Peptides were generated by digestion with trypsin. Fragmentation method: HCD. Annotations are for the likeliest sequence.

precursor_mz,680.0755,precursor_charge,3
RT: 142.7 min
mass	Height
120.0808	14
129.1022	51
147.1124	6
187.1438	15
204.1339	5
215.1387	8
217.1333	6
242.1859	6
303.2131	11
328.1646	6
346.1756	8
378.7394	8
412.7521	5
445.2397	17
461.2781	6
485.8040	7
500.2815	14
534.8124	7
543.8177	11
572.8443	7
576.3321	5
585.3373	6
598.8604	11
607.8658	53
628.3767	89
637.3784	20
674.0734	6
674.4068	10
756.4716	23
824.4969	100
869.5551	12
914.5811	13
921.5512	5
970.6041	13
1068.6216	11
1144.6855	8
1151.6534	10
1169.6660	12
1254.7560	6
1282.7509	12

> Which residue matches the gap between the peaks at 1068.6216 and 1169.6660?
The match is threonine (T): gap 101.0444, residue mass 101.0477.

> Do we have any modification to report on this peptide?
No modification to report.

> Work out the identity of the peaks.
y1 +K 147.1124
y2 +R 303.2131
y5 +PLD 628.3767
y6 +K 756.4716
y6²⁺ 378.7394
y7 +I 869.5551
y8 +T 970.6041
y8²⁺ 485.8040
y10²⁺ +PF 607.8658
b7 824.4969
b7²⁺ 412.7521
b8 +P 921.5512
b8²⁺ 461.2781
b9 +F 1068.6216
b9²⁺ 534.8124
b10 +T 1169.6660
b10²⁺ 585.3373
b11 +I 1282.7509
y1-H2O 129.1022
y10-H2O²⁺ 598.8604
b10-H2O 1151.6534
b10-H2O²⁺ 576.3321
a11 1254.7560
prec-H2O³⁺ 674.0734
prec-NH3³⁺ 674.4068
internal-TI-CO 187.1438
internal-TI 215.1387
internal-IK 242.1859
internal-PFT-H2O 328.1646
internal-PFT 346.1756
F immonium 120.0808

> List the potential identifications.
INIRVLDPFTIKPLDRK
Est. probability: 99%
Also possible: none close

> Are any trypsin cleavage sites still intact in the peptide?
The sequence shows 2: after R4 and R16.

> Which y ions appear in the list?
y1, y2, y5, y6, y7, y8 and y10.